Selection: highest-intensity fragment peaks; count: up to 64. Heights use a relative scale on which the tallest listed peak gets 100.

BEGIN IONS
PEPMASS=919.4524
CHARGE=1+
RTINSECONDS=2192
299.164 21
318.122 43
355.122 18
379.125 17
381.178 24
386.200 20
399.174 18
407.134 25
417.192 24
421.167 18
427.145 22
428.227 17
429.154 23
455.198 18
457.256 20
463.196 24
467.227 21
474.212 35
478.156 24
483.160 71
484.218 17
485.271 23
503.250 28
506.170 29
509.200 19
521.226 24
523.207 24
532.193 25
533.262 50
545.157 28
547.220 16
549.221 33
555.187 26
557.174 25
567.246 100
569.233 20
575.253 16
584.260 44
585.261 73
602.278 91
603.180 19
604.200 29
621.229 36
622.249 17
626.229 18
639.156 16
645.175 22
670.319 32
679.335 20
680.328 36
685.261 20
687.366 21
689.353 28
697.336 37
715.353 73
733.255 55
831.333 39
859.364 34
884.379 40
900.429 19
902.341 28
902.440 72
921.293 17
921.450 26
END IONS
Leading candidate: TESVGQLW [99%]
Chemical formula: C41H62N10O14; Intensity explained: 19%; Backbone bonds with an ion: 5 of 7; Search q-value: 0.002; Order not shown by the fragments: T1-E2, Q6-L7
What each peak is: 299.16 GQL internal; 318.12 b3; 417.19 b4; 428.23 y3-H2O; 474.21 b5; 503.25 y4; 584.26 b6-H2O; 687.37 a7; 689.35 y6; 697.34 b7-H2O; 715.35 b7

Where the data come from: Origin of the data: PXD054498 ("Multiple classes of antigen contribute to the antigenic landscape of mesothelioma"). Source organism: Homo sapiens. The sample: material: pleural effusion cells; clinical group: epithelioid malignant pleural mesothelioma; extract: HLA class I peptides (W6/32 immunoprecipitation). The peptides under study were measured in the absence of a protease digestion step. The instrument was Bruker Daltonics timsTOF series.